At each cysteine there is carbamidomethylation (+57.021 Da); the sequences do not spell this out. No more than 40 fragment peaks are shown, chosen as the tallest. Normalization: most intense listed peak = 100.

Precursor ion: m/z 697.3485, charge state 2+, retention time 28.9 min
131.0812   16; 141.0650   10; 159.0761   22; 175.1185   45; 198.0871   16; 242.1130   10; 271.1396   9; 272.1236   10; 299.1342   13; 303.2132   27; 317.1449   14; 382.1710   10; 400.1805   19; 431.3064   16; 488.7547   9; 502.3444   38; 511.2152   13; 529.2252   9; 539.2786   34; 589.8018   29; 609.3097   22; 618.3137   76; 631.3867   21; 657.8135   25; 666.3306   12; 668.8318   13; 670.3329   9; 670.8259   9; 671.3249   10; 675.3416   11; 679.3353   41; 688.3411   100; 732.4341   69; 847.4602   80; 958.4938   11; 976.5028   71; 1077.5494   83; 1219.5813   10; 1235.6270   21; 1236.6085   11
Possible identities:
  GTGTTEDTEAKKR (high)
Modified residues: none
Elemental formula: C55H96N18O24
Cleavages seen: 12 of 12
Protein: SAP domain-containing ribonucleoprotein (SARNP, P82979)
Protein positions: 189-201
Organism: Homo sapiens
Neutral mass: 1392.682 Da
Fragment assignments: 131.08 -> a2; 141.07 -> b2-18; 159.08 -> b2; 175.12 -> y1; 198.09 -> b3-18; 299.13 -> b4-18; 303.21 -> y2; 317.14 -> b4; 400.18 -> b5-18; 431.31 -> y3; 488.75 -> y8^2+; 502.34 -> y4; 529.23 -> b6-18; 539.28 -> y9^2+; 589.80 -> y10^2+; 609.31 -> y11-18^2+; 618.31 -> y11^2+; 631.39 -> y5; 668.83 -> y12^2+; 688.34 -> precursor-18^2+; 732.43 -> y6; 847.46 -> y7; 958.49 -> y8-18; 976.50 -> y8; 1077.55 -> y9; 1219.58 -> b12; 1235.63 -> y11

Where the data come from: The sample was sourced from Homo sapiens. Fragment ions were generated by HCD.